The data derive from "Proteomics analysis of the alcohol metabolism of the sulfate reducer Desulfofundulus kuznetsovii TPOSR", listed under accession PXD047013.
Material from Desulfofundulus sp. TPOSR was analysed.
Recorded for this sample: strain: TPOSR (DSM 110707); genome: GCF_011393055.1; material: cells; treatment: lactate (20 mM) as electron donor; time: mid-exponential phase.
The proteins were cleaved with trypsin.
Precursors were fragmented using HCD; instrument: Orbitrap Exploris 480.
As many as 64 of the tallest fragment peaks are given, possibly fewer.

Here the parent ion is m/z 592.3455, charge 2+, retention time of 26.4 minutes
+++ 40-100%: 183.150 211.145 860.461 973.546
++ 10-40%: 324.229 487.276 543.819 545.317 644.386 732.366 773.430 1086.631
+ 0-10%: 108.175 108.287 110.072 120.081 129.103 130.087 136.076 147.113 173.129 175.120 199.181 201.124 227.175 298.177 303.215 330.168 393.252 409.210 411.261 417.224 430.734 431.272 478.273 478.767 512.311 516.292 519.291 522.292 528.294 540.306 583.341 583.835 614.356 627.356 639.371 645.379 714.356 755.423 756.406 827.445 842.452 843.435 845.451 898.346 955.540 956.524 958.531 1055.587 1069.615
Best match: PLISEVNQRK
ID confidence: 0.99
Modifications: none | Calculated mass: 1182.6721 Da | Mass error: +3.7 ppm | Peptide ends: one end was not made by the enzyme
Ions assigned:
ion	m/z
y1-H2O	129.103
y1-NH3	130.087
y1	147.113
IS-CO internal	173.129
a2	183.150
LI-CO internal	199.181
IS internal	201.124
b2	211.145
LI internal	227.175
y2	303.215
b3	324.229
ISE internal	330.168
b4-H2O	393.252
b4	411.261
y7++	430.734
y3	431.272
y8-H2O++	478.273
y8-NH3++	478.767
y8++	487.276
a5	512.311
b9++	519.291
b5-H2O	522.292
y4-NH3	528.294
b5	540.306
y9++	543.819
y4	545.317
precursor-H2O++	583.341
precursor-NH3++	583.835
y5-NH3	627.356
b6	639.371
y5	644.386
y6-H2O	755.423
y6-NH3	756.406
y6	773.430
y7-H2O	842.452
y7-NH3	843.435
y7	860.461
y8-H2O	955.540
y8-NH3	956.524
y8	973.546
y9	1086.631